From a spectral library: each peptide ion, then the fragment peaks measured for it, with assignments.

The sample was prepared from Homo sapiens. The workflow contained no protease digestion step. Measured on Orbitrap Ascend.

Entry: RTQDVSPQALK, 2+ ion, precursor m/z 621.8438
129.102	2	y1-H2O+
130.086	2	y1-NH3+
136.076	1	?
147.113	2	y1+
226.118	2	?
260.197	2	y2+
331.234	1	y3+
501.241	4	b4+
600.312	2	b5+
687.342	6	b6+
742.447	1	y7+
827.466	2	?
912.462	5	b8+
955.497	2	a9+
983.494	12	b9+
1068.590	3	?
1096.576	5	b10+
1152.461	2	?
1225.663	5	?
1242.684	100	precursor+
How sure: 99%

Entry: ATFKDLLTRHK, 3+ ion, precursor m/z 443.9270
110.072	16	Imm-H
120.081	64	Imm-F
129.102	72	y1-H2O+
130.087	19	y1-NH3+
132.102	20	?
133.086	19	?
135.034	30	?
136.076	25	?
145.050	34	?
145.098	11	a2+
147.113	16	y1+
166.087	26	?
173.129	25	?
175.120	10	?
189.076	21	?
201.124	20	?
221.129	10	?
233.102	23	?
233.165	14	?
236.728	9	?
242.151	12	?
251.103	100	?
276.171	16	?
277.128	15	?
313.151	12	?
327.166	19	?
327.203	19	?
345.176	11	?
356.201	17	?
373.166	15	?
384.250	9	y6++
386.565	10	y9+++
391.139	17	?
409.151	10	?
409.207	20	?
416.252	12	?
418.204	21	?
430.231	15	?
496.801	19	y8-H2O++
505.809	29	y8++
541.320	22	y4+
563.282	11	b5+
578.219	11	?
592.334	13	b10++
601.843	12	?
604.470	13	?
627.353	14	?
628.346	14	?
629.865	15	y10++
654.409	15	y5+
685.379	25	?
728.424	13	?
756.417	37	?
767.488	14	y6+
864.508	22	y7-H2O+
882.517	36	y7+
894.104	13	?
1045.601	21	?
1063.132	16	?
1139.669	36	y9-H2O+
1157.680	63	y9+
1240.721	58	y10-H2O+
1311.758	65	?
1327.473	16	?
How sure: 99%

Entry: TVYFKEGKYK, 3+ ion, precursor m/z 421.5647
110.071	5	?
120.081	17	Imm-F
128.107	4	?
129.102	49	y1-H2O+
130.086	12	y1-NH3+
132.102	8	?
136.076	40	Imm-Y
145.097	4	?
147.113	10	y1+
155.118	5	?
157.097	6	?
173.129	100	a2+
187.108	13	?
197.129	6	?
201.123	11	b2+
210.905	4	?
215.139	7	?
219.134	4	?
226.155	5	?
235.144	7	?
240.134	4	?
243.133	4	?
254.175	5	?
283.144	34	internal YF-CO
304.170	4	?
306.089	4	?
311.138	4	internal YF
320.085	5	?
328.599	6	?
335.698	6	?
364.725	9	?
371.240	12	?
372.261	9	?
377.675	6	?
385.256	6	?
407.726	4	?
474.268	5	?
481.263	8	?
495.254	4	?
495.292	8	y4+
498.340	12	?
523.279	5	?
532.286	7	?
537.266	5	?
559.287	4	?
573.336	4	?
593.315	18	?
599.387	9	?
606.324	8	y5-H2O+
609.299	9	?
611.325	25	?
624.336	23	y5+
670.391	5	?
682.395	8	?
695.338	5	?
710.388	13	?
728.428	17	?
752.431	49	y6+
841.526	52	?
842.355	5	?
899.500	40	y7+
1062.563	66	y8+
1161.635	12	y9+
1263.672	13	?
How sure: 99%

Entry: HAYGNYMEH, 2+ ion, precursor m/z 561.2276
110.071	63	Imm-H
129.102	7	?
130.086	4	?
136.076	10	Imm-Y
147.113	4	?
156.077	52	y1+
181.109	21	a2+
182.082	5	?
199.180	7	?
209.103	57	b2+
249.098	8	?
264.156	21	?
267.109	14	y2-H2O+
285.120	10	y2+
285.678	5	?
293.113	10	?
313.157	4	?
321.670	48	?
344.665	4	?
354.156	17	b3-H2O+
372.166	5	b3+
376.186	10	?
406.722	5	?
408.685	6	?
416.160	9	y3+
448.255	9	?
457.247	8	?
462.730	5	?
471.244	30	?
480.208	4	?
480.249	54	?
527.303	5	?
529.279	6	?
543.231	8	b5+
551.819	5	?
552.316	7	?
552.771	7	?
553.269	15	?
625.302	6	?
642.331	5	?
678.298	6	a6+
706.294	15	b6+
724.374	4	?
741.255	4	?
747.425	12	?
750.289	9	y6+
767.407	5	?
795.411	9	?
809.337	4	a7+
817.364	14	?
820.320	4	?
837.337	16	b7+
888.402	14	?
895.499	10	?
913.353	53	y7+
924.460	8	?
966.378	37	b8+
971.441	18	?
983.494	4	?
984.390	39	y8+
1063.509	6	?
1076.535	5	?
1103.436	16	?
1121.442	100	precursor+
How sure: 99%

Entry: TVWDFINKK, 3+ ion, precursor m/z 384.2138
114.091	7	?
120.081	27	Imm-F
123.081	8	?
128.107	7	?
130.065	11	?
130.086	6	y1-NH3+
132.081	14	?
135.034	11	?
135.081	7	?
139.075	6	?
151.075	6	?
158.060	18	?
159.092	37	Imm-W
170.060	8	?
173.129	100	a2+
177.113	7	?
184.074	6	?
195.102	6	?
201.124	8	b2+
226.119	8	?
235.109	8	?
243.088	15	?
243.145	8	?
250.065	7	?
257.197	18	y2-H2O+
264.059	6	?
265.164	30	?
266.060	40	?
271.144	12	?
275.208	7	y2+
276.009	8	?
277.680	6	?
284.072	6	?
285.087	10	?
285.151	6	?
289.145	6	?
294.055	11	?
302.114	8	?
303.158	7	?
312.065	7	?
313.108	6	?
313.144	12	?
321.133	6	?
331.119	7	?
331.154	23	?
338.083	8	?
348.154	6	?
349.130	20	?
349.165	33	?
366.076	12	?
367.176	13	?
389.251	14	y3+
453.248	9	?
467.246	8	y7-NH3++
502.336	11	y4+
649.140	6	?
649.404	21	y5+
764.430	42	y6+
776.433	21	?
802.412	7	?
920.899	6	?
922.123	6	?
951.898	7	?
1032.628	7	?
How sure: 99%